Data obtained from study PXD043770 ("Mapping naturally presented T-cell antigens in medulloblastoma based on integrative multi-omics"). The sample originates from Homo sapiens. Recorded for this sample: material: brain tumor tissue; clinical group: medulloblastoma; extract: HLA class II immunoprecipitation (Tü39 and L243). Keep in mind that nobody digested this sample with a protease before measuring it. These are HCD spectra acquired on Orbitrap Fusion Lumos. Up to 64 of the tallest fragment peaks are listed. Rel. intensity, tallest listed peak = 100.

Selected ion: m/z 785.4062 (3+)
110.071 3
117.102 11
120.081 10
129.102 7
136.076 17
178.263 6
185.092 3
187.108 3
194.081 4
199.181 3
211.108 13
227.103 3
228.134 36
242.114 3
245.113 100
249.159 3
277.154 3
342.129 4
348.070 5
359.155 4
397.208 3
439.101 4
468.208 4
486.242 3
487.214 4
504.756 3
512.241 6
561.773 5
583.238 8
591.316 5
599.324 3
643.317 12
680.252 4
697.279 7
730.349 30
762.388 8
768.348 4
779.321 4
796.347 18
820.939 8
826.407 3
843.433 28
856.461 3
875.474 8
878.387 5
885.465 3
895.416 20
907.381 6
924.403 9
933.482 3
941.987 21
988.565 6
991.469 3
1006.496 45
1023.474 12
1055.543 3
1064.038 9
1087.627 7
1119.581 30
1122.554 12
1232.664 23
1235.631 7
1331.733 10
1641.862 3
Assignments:
  245.11 y2
  1006.50 y9
  228.13 b2
  730.35 y7
  1119.58 y10
  843.43 y8
  1232.66 y11
  136.08 imm Y
  211.11 b2-NH3
  1023.47 b10
  643.32 y6
  1122.55 b11
  1331.73 y12
  1064.04 y20++
  924.40 b9
  583.24 internal PSGPED
  1235.63 b12
  907.38 b9-NH3
  359.16 y3
  468.21 internal PSGPE
  487.21 y5
  342.13 y3-NH3
  249.16 internal IY-CO
  1055.54 b20++
  1641.86 y15-H2O
  242.11 internal PSG
  185.09 internal PS
  826.41 y8-NH3
  227.10 y2-H2O
  277.15 internal IY
Candidates, best first:
- VQPSGPEDNVVIIYLSRAGNPE (99%)
Error: +2.3 ppm | Intensity explained: 68% | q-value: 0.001 | Species: Homo sapiens